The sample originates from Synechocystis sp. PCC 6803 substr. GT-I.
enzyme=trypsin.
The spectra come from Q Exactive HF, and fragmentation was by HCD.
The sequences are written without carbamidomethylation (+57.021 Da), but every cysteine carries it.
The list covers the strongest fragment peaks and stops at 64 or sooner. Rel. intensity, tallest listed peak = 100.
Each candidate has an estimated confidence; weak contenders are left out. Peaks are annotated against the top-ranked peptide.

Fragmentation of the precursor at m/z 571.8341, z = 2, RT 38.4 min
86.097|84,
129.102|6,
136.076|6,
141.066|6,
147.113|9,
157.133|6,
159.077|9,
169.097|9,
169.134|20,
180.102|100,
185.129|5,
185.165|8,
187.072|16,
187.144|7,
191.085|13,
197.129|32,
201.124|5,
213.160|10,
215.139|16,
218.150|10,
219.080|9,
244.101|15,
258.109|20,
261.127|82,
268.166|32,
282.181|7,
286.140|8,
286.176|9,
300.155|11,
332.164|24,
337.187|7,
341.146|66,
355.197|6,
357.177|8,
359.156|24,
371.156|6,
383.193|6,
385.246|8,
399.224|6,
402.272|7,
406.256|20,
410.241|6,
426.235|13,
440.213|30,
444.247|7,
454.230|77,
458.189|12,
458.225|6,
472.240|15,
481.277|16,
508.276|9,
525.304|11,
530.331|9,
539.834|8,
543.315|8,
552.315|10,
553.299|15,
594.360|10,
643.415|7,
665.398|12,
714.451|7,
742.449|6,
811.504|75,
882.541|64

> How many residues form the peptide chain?
11 residues in total.

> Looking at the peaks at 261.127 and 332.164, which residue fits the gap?
The residue matching the gap of 71.037 is alanine (A), residue mass 71.037.

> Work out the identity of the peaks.
L/I immonium at 86.097 | y1-H2O at 129.102 | y1 at 147.113 | b2-CH4SO at 197.129 | y2-NH3 at 201.124 | y2 at 218.150 | b2 at 261.127 | b3-CH4SO at 268.166 | int. PAI at 282.181 | b3 at 332.164 | y4-NH3 at 385.246 | y4 at 402.272 | y8 2+ at 406.256 | int. PAIQ at 410.241 | int. PAIQA at 481.277 | y5 at 530.331 | precursor-CH4SO 2+ at 539.834 | int. PAIQAI at 594.360 | y6 at 643.415 | y7 at 714.451 | y8 at 811.504 | y9 at 882.541

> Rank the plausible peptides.
LM(ox)APAIQAIAK, very high, 99%

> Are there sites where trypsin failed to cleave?
No missed cleavages.

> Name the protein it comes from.
Thioredoxin-like protein slr1139 (slr1139, P73263), residues 36 to 46.

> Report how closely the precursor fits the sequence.
The m/z should be 571.8337 in theory, so the error is +0.6 ppm.

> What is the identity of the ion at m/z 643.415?
Identity of m/z 643.415: y6 - the last 6 residues (IQAIAK), charge 1+.